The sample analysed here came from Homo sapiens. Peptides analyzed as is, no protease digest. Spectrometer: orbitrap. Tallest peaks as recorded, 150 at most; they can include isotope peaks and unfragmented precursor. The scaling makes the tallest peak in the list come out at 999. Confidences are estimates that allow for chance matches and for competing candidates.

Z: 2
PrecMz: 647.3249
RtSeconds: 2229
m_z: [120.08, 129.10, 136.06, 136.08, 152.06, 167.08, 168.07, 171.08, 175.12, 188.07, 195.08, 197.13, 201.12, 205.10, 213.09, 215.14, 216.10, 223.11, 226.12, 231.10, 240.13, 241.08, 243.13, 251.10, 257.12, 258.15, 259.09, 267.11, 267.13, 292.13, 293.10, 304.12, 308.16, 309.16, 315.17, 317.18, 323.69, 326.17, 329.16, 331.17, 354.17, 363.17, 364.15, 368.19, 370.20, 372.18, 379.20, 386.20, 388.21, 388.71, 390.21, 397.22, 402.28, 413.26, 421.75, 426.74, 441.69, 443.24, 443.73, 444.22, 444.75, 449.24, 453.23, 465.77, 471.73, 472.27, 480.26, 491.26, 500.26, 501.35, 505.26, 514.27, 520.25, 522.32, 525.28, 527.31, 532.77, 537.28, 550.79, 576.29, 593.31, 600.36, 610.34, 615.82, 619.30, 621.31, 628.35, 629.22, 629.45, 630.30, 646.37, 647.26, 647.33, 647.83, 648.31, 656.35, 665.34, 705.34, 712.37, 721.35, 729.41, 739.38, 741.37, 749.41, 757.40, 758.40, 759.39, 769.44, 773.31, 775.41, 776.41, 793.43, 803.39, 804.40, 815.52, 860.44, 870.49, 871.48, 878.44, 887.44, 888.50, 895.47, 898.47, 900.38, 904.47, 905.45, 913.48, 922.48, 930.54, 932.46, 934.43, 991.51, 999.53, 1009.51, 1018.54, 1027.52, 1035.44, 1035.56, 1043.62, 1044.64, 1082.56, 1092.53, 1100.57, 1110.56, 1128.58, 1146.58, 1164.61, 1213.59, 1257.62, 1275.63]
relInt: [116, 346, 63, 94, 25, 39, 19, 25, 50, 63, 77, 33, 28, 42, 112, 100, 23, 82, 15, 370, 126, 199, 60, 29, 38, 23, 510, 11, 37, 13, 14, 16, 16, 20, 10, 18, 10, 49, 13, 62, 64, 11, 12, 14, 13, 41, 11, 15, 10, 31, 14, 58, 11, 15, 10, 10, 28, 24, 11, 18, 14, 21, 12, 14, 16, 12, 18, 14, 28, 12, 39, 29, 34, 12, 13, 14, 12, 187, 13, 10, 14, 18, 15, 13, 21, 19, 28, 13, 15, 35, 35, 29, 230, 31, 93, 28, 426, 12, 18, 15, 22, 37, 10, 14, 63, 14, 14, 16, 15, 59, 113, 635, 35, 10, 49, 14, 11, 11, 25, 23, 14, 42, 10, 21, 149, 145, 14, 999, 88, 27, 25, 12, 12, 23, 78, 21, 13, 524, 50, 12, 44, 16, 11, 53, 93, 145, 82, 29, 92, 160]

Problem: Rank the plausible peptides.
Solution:
* EEIEKQRNTF	99%

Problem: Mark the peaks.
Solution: y7 at 922.48 | y6 at 793.43 | y8 at 1035.56 | b2 at 259.09 | y5 at 665.34 | a2 at 231.10 | b2-H2O at 241.08 | y4 at 537.28 | y7-H2O at 904.47 | y7-NH3 at 905.45 | int(EK-H2O) at 240.13 | imm F at 120.08 | y6-NH3 at 776.41 | int(EI-CO) at 215.14 | b9 at 1128.58 | y9 at 1164.61 | y8-NH3 at 1018.54 | b3-H2O at 354.17 | int(EI) at 243.13 | y6++ at 397.22 | b9-H2O at 1110.56 | b7-H2O at 895.47 | b3 at 372.18 | b8-H2O++ at 505.26 | y2 at 267.13 | y4-NH3 at 520.25 | y6-NH3++ at 388.71 | b8++ at 514.27 | b8-H2O at 1009.51 | int(NT) at 216.10 | int(EK) at 258.15 | b8 at 1027.52 | int(KQR) at 413.26 | int(EKQ) at 386.20 | b7 at 913.48 | int(KQRN) at 527.31 | int(EKQ-H2O) at 368.19 | y7-NH3++ at 453.23 | y3-NH3 at 364.15 | y3-H2O at 363.17 | a9 at 1100.57 | y6-H2O++ at 388.21